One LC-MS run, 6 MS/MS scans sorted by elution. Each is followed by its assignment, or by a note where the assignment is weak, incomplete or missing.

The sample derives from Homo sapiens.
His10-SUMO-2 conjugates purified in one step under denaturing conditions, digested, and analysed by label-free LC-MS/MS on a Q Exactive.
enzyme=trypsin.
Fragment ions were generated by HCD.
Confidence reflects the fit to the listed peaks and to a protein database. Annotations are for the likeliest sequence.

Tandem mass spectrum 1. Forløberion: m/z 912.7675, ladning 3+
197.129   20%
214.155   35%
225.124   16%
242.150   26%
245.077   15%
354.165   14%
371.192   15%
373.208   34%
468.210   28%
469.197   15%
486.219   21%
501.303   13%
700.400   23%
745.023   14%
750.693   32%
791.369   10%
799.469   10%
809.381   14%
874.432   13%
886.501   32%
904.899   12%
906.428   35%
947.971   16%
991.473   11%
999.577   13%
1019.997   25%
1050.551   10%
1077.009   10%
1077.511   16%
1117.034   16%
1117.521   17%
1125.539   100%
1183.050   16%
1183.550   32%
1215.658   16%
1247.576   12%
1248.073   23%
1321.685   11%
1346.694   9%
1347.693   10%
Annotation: 214.155 a2 | 225.124 b2-NH3 | 242.150 b2 | 245.077 int(ED) | 354.165 b3-NH3 | 371.192 b3 | 373.208 y3 | 468.210 b4-H2O | 469.197 b4-NH3 | 486.219 b4 | 501.303 y4 | 700.400 y6 | 799.469 y7 | 874.432 y16^2 | 886.501 y8 | 906.428 precursor-H2O^3 | 947.971 y17^2 | 991.473 y18^2 | 999.577 y9 | 1019.997 y19^2 | 1077.009 y20^2 | 1077.511 y20^2 13C | 1117.034 y21-NH3^2 | 1125.539 y21^2 | 1183.050 y22^2 | 1183.550 y22^2 13C | 1215.658 y11 | 1247.576 y23^2 | 1248.073 y23^2 13C | 1346.694 y12 | 1347.693 y12 13C
Proposed peptides: {"QLEDPNGSFSNAEMSELSVAQKPEK at M+1": "90%"}
Theoretical neutral mass: 2734.2756 Da | Taxon: Homo sapiens | Order not shown by the fragments: Q1-L2, S10-E13, S15-E16, A20-Q21, P23-K25

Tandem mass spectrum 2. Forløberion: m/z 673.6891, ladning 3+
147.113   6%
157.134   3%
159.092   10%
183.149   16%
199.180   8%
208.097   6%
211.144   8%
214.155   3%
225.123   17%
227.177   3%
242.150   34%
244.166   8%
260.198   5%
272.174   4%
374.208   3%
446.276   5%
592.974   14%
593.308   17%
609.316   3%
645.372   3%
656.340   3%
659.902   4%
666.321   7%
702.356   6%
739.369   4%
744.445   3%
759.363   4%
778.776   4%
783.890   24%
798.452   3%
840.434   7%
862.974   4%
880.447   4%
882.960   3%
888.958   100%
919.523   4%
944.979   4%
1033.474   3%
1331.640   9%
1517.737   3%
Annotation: 147.113 y1 | 159.092 imm W | 183.149 int(PI-CO) | 211.144 int(PI) | 214.155 a2 | 225.123 b2-NH3 | 242.150 b2 | 260.198 y2 | 374.208 int(PIY) | 446.276 y3 | 592.974 y14^3 | 593.308 y14^3 13C | 609.316 y10^2 | 645.372 y5 | 702.356 y11^2 | 744.445 y6 | 783.890 y12^2 | 840.434 y13^2 | 880.447 y14-NH3^2 | 888.958 y14^2
Proposed peptides: {"LQPIYWSRDDVAQWLK at M+1": "90%"}
Theoretical neutral mass: 2017.0421 Da | Taxon: Homo sapiens | Order not shown by the fragments: L1-Q2, S7-D10, A12-Q13

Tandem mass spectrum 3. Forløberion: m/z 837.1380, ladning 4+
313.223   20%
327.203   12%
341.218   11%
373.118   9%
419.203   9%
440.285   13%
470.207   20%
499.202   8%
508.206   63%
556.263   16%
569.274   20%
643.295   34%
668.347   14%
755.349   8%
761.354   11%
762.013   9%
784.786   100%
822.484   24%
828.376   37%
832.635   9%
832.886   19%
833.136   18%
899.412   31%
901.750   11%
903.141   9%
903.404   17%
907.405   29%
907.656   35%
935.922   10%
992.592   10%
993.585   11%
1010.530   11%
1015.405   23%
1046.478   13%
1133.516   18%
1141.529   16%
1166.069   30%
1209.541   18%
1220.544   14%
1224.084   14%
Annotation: 373.118 int(PC(cam)D) | 419.203 b3 | 470.207 y3 | 499.202 b8-H2O^2 | 508.206 b8^2 | 556.263 b4 | 569.274 y4 | 643.295 b5 | 668.347 y5 | 828.376 y6 | 832.635 precursor-H2O^4 | 832.886 precursor-NH3^4 | 833.136 precursor-NH3^4 13C | 899.412 y7 | 901.750 y23^3 | 903.404 y15^2 | 1015.405 b8 | 1046.478 y8 | 1133.516 y9 | 1141.529 b20-H2O^2 | 1166.069 y20^2 | 1220.544 y10
Proposed peptides: {"RFDHSPC(cam)DPTITLHGPFFSSFAC(cam)VVC(cam)YK": "90%"}
Theoretical neutral mass: 3344.5205 Da | Mass error: +0.7 ppm | Taxon: Homo sapiens | Order not shown by the fragments: R1-D3, P6-D8, P9-L13, H14-F18, C26-K28

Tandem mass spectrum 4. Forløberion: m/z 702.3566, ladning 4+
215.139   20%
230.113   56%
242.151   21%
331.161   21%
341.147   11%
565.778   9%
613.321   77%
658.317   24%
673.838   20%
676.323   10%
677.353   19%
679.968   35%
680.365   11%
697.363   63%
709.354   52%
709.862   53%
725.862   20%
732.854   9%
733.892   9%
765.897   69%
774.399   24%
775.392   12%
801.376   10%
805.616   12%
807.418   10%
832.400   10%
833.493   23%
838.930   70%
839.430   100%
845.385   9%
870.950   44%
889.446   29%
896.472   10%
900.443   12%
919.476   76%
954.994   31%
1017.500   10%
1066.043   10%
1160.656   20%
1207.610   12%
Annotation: 230.113 b2 | 331.161 b3 | 341.147 int(PEN) | 658.317 b6-H2O | 673.838 y11^2 | 676.323 b6 | 677.353 y12-CH4SO^2 | 709.354 y12^2 | 709.862 y12^2 13C | 733.892 y13-CH4SO^2 | 765.897 y13^2 | 801.376 y6 | 839.430 y14^2 | 900.443 y7 | 1066.043 y18^2
Proposed peptides: {"TQTPFTPENLFLAM(ox)LSVVHC(cam)NSRK": "90%"}
Theoretical neutral mass: 2805.3942 Da | Mass error: +1.1 ppm | Taxon: Homo sapiens | Order not shown by the fragments: T1-Q2, P4-T6, P7-L10, M14-V17, H19-K24

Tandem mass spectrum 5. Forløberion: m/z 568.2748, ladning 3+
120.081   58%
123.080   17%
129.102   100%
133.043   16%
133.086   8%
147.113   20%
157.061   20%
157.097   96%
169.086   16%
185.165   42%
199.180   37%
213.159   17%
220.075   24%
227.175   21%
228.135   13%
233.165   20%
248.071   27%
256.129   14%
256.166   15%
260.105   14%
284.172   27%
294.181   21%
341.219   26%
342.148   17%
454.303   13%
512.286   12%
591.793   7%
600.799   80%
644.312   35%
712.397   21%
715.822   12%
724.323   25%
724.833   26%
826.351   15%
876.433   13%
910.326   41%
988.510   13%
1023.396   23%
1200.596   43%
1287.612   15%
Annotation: 120.081 imm F | 129.102 a1 | 133.043 imm C(cam) | 147.113 y1 | 157.097 b1 | 199.180 int(LL-CO) | 220.075 int(C(cam)S-CO) | 227.175 int(LL) | 248.071 int(C(cam)S) | 256.166 b2 | 260.105 int(VC(cam)) | 284.172 y2 | 512.286 y4 | 591.793 y10-H2O^2 | 600.799 y10^2 | 644.312 y11^2 | 712.397 y6 | 715.822 y12-NH3^2 | 724.323 y12^2 | 988.510 y8 | 1200.596 y10 | 1287.612 y11
Proposed peptides: {"(carb)-LVC(cam)SPDFESLLDHK": "99%"}
Theoretical neutral mass: 1701.8032 Da | Mass error: -0.4 ppm | Taxon: Homo sapiens | Order not shown by the fragments: P5-D6, F7-E8, S9-L10, L11-D12

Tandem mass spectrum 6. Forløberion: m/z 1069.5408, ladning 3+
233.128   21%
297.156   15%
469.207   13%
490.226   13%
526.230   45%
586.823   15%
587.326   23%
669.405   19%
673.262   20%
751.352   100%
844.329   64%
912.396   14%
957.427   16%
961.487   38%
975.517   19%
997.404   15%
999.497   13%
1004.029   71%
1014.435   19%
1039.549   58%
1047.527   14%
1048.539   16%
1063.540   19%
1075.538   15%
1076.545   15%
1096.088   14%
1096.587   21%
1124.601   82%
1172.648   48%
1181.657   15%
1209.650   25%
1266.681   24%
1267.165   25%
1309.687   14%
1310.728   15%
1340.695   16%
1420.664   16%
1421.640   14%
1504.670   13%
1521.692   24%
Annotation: 297.156 int(AGPA) | 469.207 b4-NH3 | 526.230 b5-NH3 | 586.823 y11^2 | 669.405 y6 | 975.517 y18^2 | 1004.029 y19^2 | 1039.549 y20^2 | 1063.540 precursor-H2O^3 | 1096.088 y21^2 | 1096.587 y21^2 13C | 1124.601 y22^2 | 1172.648 y11 | 1209.650 y24^2 | 1267.165 y25^2
Proposed peptides: {"QPPYGMN(deam)GLGLAGPAMDLLHPSVGYPATPRK": "70%", "Q(deam)PPYGMNGLGLAGPAMDLLHPSVGYPATPRK": "15%"}
Positional isomers that this scan does not fully resolve.
Taxon: Homo sapiens